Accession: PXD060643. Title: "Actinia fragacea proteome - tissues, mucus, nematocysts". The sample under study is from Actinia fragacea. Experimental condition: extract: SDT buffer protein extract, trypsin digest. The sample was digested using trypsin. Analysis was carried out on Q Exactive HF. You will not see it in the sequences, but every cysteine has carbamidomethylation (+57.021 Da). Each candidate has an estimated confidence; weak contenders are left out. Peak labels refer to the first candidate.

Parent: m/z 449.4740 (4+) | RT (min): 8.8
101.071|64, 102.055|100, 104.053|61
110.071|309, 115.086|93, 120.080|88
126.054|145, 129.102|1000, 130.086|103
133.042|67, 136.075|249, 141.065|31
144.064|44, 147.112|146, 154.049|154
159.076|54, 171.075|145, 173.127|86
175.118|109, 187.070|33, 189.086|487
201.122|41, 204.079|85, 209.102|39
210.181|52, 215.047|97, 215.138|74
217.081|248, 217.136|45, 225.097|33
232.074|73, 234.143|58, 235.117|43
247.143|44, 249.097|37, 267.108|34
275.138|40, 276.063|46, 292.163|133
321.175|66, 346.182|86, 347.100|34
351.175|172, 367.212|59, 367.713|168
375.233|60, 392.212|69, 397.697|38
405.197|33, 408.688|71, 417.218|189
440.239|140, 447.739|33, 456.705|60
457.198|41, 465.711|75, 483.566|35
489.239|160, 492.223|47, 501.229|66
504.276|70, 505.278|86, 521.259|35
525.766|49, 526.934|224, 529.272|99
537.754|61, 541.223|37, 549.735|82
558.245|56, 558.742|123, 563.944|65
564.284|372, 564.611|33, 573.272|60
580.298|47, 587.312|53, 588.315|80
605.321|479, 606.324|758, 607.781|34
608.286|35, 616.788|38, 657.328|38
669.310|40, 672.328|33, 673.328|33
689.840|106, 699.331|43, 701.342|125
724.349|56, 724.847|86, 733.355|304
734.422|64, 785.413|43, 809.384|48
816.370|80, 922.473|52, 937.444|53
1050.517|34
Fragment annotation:
147.11 → y1 +K
234.14 → y2 +S
321.18 → y3 +S
392.21 → y4 +A
529.27 → y5 +H
657.33 → y6 +Q
397.70 → y7^2 +H
689.84 → y12^2
733.36 → y13^2 +S
489.24 → y13^3
526.93 → y14^3 +L
217.08 → b2 +SE
129.10 → y1-H2O
130.09 → y1-NH3
724.35 → y13-H2O^2
724.85 → y13-NH3^2
816.37 → b15-NH3^2
189.09 → a2
101.07 → imm. Q
102.06 → imm. E
110.07 → imm. H
Proposed peptides:
#1 SELSGLREEHQHASSK (confidence 99%)
Source protein: Centrosome-associated protein CEP250-like (LOC116292767, A0A6P8HHX7) | Protein positions: 639-654